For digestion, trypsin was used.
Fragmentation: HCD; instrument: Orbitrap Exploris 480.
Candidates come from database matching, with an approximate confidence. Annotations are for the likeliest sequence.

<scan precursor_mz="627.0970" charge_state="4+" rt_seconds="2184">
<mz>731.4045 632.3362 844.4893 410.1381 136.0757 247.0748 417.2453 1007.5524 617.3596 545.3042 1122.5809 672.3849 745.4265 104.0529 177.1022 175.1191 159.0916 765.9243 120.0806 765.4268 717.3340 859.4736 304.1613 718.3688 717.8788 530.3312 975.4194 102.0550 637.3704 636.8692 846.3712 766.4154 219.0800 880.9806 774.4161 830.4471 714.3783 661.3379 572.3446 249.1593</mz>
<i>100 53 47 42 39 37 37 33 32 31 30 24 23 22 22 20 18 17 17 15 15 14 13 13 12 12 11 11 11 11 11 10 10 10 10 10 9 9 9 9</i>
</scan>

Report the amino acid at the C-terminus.
R (arginine).

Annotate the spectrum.
175.12: y1 +R, 304.16: y2 +E, 417.25: y3 +L, 545.30: y4 +Q, 632.34: y5 +S, 745.43: y6 +L, 661.34: b11²⁺, 717.88: b12²⁺ +L, 774.42: b13²⁺ +I, 880.98: b15²⁺ +VN, 177.10: a2, 102.06: imm. E, 120.08: imm. F

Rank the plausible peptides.
GFNNTRFQDKILIVNLSQLER (0.99)
Another precursor seems to contribute: MDYLNSILER [z=2] - 247.07: b2, 410.14: b3, 530.33: y4, 617.36: y5, 731.40: y6, 844.49: y7, 1007.55: y8, 1122.58: y9